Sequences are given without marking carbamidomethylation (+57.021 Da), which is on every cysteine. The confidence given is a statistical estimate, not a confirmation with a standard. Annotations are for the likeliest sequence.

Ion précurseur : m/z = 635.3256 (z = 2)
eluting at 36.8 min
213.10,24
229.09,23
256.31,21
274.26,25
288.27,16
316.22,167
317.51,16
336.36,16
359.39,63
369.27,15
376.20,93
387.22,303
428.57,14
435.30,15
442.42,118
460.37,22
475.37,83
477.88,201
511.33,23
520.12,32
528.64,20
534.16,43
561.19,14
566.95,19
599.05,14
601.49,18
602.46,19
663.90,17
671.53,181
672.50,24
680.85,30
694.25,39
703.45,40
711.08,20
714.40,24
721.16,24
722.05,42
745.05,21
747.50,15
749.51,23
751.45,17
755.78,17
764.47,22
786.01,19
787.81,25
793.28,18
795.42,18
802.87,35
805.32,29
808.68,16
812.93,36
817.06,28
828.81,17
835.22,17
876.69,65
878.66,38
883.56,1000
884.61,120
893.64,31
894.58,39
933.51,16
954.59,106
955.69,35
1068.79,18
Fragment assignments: 376.20 [y4] | 475.37 [y5] | 671.53 [y7] | 883.56 [y9] | 442.42 [y9^2+] | 954.59 [y10] | 477.88 [y10^2+] | 316.22 [b3] | 387.22 [b4] | 894.58 [b9] | 672.50 [y7 M+1] | 884.61 [y9 M+1] | 955.69 [y10 M+1]
Proposed sequence: SDIAPDPVVGGSR (confident, 99%)
PTMs: none
Formula: C53H88N16O20
Calculated monoisotopic mass: 1268.6361 Da
Explained intensity: 66%
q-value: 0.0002

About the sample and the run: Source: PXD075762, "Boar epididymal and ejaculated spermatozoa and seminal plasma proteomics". The sample material stems from Sus scrofa domesticus. Experimental condition: strain: Pietrain; material: epididymal spermatozoa; health: mature fertile; fraction: gel band 18; extract: SDS extraction, SDS-PAGE in-gel tryptic digest. The proteins were cleaved with trypsin. For these measurements the instrument was LTQ Orbitrap Velos and fragmentation was done by CID. The fragment scans are low resolution (about ±0.5 m/z).